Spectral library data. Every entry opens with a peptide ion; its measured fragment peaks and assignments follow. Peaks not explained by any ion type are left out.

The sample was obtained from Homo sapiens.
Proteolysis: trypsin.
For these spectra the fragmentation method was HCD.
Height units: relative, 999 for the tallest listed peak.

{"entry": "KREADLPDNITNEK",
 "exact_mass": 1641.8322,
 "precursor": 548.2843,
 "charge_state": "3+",
 "peaks": [[129.102,164,"y1-H2O"],[147.113,110,"y1"],[213.087,182,"internal PD"],[292.145,100,"b5-NH3^2+"],[300.658,257,"b5^2+"],[327.130,137,"internal PDN"],[357.200,194,"b6^2+"],[373.170,68,"y3-NH3"],[390.197,122,"y3"],[457.217,93,"y8-NH3^2+"],[463.240,135,"b8^2+"],[465.730,594,"y8^2+"],[485.281,94,"b4"],[491.246,654,"y4"],[520.261,116,"b9^2+"],[582.300,168,"b5-H2O"],[583.286,169,"b5-NH3"],[600.311,999,"b5"],[604.330,234,"y5"],[685.404,148,"a6"],[695.391,72,"b6-H2O"],[696.374,103,"b6-NH3"],[713.395,891,"b6"],[718.373,443,"y6"],[816.374,98,"y7-NH3"],[833.401,527,"y7"],[913.424,135,"y8-NH3"],[925.479,107,"b8"],[930.455,571,"y8"],[1039.516,88,"b9"]]}
Confidence in the match: confident